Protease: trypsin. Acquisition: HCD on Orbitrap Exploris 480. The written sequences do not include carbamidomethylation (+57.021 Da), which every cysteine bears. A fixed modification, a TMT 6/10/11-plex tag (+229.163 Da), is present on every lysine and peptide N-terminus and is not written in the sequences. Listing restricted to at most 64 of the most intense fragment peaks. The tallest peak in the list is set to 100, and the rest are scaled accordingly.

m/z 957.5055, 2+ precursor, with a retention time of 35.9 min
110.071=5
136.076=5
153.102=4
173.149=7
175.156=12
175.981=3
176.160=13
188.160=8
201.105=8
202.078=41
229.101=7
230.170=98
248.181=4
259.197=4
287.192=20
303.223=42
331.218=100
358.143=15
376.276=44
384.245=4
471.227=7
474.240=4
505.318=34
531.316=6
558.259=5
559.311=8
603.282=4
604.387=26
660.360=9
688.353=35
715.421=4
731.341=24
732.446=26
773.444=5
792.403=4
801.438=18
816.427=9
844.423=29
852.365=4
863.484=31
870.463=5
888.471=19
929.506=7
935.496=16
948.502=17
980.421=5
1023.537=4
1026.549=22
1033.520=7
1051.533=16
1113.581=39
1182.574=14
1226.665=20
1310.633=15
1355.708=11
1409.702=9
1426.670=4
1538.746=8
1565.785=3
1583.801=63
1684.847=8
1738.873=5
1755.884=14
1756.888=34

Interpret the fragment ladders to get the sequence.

The precursor's neutral mass is 1912.996 Da, given m/z 957.5055 and charge 2+.

y series, read from the C-terminus, beginning at water plus a proton (19.018):
y1 376.276: +357.258 = K(+229.16)
y2 505.318: +129.042 = E
y3 604.387: +99.069 = V
y4 732.446: +128.059 = Q
y5 863.484: +131.038 = M
y6 1026.549: +163.065 = Y
y7 1113.581: +87.032 = S
y8 1226.665: +113.084 = L/I
y9 1355.708: +129.043 = E
y11 1583.801: +228.093 = a gap (could be D + L/I, or E + V, or M + P, or N + N, in either order)
Gap between the last y ion and the whole peptide (MH+): 330.20 = T with the terminal +229.16

b series, read from the N-terminus, beginning at a proton (1.007):
b1 331.218: +330.211 = T with the terminal +229.16
b3 559.311: +228.093 = a gap (could be D + L/I, or E + V, or M + P, or N + N, in either order)
b4 688.353: +129.042 = E
b5 801.438: +113.085 = L/I
b6 888.471: +87.033 = S
b7 1051.533: +163.062 = Y
b8 1182.574: +131.041 = M
b9 1310.633: +128.059 = Q
b10 1409.702: +99.069 = V
b11 1538.746: +129.044 = E
Taking water and the last b ion from MH+ leaves 357.25 = K(+229.16)

These steps get as far as T[gap 228.093]ELSYMQVEK, leaving the gaps open. L is written for L/I.

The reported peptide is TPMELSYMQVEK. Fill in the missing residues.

- PM: calculated 228.093, observed 228.093
Calculated mass 1913.004 Da; observed 1912.996 Da.

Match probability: 0.99
Peak identities:
immonium Y: 136.076
internal-PM-CO: 201.105
internal-PM: 229.101
cleaved tag: 230.170
a1+: 303.223
b1+: 331.218
internal-PME: 358.143
y1+: 376.276
internal-PMEL: 471.227
y2+: 505.318
a3+: 531.316
internal-PMELS: 558.259
b3+: 559.311
y3+: 604.387
a4+: 660.360
b4+: 688.353
y4-NH3+: 715.421
y4+: 732.446
a5+: 773.444
y11++: 792.403
b5+: 801.438
y5+: 863.484
b6-H2O+: 870.463
b6+: 888.471
p-H2O++: 948.502
a7+: 1023.537
y6+: 1026.549
b7-H2O+: 1033.520
b7+: 1051.533
y7+: 1113.581
b8+: 1182.574
y8+: 1226.665
b9+: 1310.633
y9+: 1355.708
b10+: 1409.702
b11+: 1538.746
y11-H2O+: 1565.785
y11+: 1583.801